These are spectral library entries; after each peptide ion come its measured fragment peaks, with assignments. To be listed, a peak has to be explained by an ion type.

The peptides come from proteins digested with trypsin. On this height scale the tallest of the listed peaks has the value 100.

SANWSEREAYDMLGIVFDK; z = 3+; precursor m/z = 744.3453
86.098, 35.2 "imm L/I"
120.084, 70.0 "imm F"
147.113, 59.1 "y1"
262.142, 49.7 "y2"
409.204, 100.0 "y3"
508.276, 54.8 "y4"
678.386, 96.0 "y6"
791.463, 39.6 "y7"
886.940, 68.9 "y15(2+)"
1031.437, 59.2 "b9"
1037.522, 69.9 "y9"
1440.566, 36.0 "b12"
Match confidence: high, 99%